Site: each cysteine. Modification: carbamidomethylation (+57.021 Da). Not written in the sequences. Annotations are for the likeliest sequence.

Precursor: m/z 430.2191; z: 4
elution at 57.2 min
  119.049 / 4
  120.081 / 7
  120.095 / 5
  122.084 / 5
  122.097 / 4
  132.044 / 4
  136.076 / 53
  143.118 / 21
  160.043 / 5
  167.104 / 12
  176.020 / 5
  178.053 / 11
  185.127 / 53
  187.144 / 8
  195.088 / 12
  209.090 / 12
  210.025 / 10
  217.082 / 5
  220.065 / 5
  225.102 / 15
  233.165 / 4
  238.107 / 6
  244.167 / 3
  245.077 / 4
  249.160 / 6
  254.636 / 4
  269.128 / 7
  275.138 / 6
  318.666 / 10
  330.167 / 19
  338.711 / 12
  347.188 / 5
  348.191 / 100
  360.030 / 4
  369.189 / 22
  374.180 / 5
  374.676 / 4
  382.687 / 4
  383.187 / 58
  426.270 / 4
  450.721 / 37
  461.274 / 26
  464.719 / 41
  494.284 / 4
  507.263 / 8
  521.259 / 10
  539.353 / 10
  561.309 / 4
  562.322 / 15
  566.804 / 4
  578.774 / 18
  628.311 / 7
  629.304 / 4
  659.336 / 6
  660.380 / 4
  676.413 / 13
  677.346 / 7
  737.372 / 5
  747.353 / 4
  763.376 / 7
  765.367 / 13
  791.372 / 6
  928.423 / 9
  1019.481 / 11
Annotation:
348.191,y2
383.187,b6 2+
136.076,Imm-Y
185.127,y1
464.719,b7 2+
461.274,y3
330.167,internal-LDT
578.774,b9 2+
562.322,y4
765.367,b6
195.088,b2
318.666,b5 2+
521.259,b8 2+
928.423,b7
677.346,y5
120.081,Imm-F
659.336,y5-H2O
217.082,internal-DT
737.372,a6
374.180,b6-H2O 2+
629.304,b10 2+
747.353,b6-H2O
374.676,b6-NH3 2+
254.636,b4 2+
Top hit: HGFR[Label:13C(6)15N(4)]QEYLDTLYR[Label:13C(6)15N(4)]
Confidence: 99%
Competing matches: nothing close
Mods: a heavy SILAC label on R4 and a heavy SILAC label on R13
Chemical formula: C65[13C]12H112N14[15N]8O22
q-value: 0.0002
Species: Homo sapiens
Measured neutral mass: 1716.847 Da

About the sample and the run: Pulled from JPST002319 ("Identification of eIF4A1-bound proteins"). Origin (species): Homo sapiens. Digestion was done with trypsin. The spectra were recorded on Q Exactive.